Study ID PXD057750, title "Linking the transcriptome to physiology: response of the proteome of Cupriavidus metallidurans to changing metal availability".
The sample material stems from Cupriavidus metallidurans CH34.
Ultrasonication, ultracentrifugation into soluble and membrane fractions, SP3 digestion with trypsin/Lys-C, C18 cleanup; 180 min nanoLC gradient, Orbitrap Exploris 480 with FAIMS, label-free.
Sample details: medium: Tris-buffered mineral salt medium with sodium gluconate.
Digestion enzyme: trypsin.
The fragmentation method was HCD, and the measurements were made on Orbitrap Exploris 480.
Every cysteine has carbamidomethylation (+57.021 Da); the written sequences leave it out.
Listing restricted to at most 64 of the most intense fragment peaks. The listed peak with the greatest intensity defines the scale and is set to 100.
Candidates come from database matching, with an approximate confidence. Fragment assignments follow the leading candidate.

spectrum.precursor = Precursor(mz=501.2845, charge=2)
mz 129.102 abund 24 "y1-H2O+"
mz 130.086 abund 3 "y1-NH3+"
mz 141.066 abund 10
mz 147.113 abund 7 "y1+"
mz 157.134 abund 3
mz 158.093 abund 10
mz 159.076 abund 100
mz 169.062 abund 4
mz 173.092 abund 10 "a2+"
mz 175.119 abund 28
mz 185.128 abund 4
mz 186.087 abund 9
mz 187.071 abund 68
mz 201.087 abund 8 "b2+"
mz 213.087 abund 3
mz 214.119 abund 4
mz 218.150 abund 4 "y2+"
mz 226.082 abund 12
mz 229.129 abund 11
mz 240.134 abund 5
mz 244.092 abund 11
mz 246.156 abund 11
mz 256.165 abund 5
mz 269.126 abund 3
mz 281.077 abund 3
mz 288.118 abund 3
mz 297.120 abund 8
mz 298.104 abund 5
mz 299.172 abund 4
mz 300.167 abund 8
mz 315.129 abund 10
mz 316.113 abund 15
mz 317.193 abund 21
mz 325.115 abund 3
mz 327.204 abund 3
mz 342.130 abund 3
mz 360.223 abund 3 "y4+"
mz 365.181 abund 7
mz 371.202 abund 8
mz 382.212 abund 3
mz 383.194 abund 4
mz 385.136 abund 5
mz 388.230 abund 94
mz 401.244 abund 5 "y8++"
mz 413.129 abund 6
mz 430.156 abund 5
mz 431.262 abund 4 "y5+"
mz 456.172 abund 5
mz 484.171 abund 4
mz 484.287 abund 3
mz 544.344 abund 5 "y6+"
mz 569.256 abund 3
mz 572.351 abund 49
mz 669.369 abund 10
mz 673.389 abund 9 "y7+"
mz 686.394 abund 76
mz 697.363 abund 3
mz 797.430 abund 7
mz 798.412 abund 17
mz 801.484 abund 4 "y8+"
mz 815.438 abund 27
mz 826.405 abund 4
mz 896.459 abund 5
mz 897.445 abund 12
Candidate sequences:
#1 AEKEIAAAAK: 90%
PTMs: none
Molecular formula: C43H76N12O15
Precursor error: -0.9 ppm
Bonds covered: 7 of 9
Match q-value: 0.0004
Organism: Cupriavidus metallidurans
Termini: one end was not made by the enzyme